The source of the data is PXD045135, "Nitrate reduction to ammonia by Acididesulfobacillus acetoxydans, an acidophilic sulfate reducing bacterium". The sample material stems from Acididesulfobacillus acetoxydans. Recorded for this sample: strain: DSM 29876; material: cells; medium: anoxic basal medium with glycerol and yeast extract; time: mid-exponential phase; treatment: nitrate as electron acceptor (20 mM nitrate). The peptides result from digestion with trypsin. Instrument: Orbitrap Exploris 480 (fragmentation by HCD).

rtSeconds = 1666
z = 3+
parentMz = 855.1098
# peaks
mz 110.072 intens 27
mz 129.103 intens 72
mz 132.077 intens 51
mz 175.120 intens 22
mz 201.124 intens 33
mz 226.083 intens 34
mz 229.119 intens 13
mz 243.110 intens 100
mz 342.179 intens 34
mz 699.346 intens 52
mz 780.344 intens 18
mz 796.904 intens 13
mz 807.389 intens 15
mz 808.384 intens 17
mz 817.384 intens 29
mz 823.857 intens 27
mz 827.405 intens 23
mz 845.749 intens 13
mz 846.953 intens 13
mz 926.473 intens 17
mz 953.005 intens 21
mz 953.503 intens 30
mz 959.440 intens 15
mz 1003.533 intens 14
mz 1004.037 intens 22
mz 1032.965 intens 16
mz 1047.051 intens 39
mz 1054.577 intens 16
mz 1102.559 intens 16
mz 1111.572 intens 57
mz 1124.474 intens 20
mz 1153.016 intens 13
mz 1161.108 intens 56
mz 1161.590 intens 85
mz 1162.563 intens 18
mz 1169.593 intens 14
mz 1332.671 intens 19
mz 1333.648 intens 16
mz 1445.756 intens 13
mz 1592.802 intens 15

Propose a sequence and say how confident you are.
1) NQVESTGGVVFLYDKVQPNPTDR (90%)

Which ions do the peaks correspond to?
y1 = 175.120; int. VE-CO = 201.124; b2-NH3 = 226.083; int. VE = 229.119; b2 = 243.110; b3 = 342.179; y6 = 699.346; y13(2+) = 796.904; y7 = 827.405; y8 = 926.473; y17(2+) = 953.005; y17(2+) 13C = 953.503; y18(2+) = 1003.533; y18(2+) 13C = 1004.037; y19(2+) = 1047.051; y9 = 1054.577; y20-H2O(2+) = 1102.559; y20(2+) = 1111.572; y21(2+) = 1161.108; y10 = 1169.593; y11 = 1332.671; y12 = 1445.756; y13 = 1592.802

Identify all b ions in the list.
b2 and b3.

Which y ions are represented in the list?
y1, y6, y7, y8, y9, y10, y11, y12, y13, y17, y18, y19, y20 and y21.

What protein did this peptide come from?
1,3-propanediol dehydrogenase (DEACI_0773, A0A8S0VVU0), residues 57 to 79.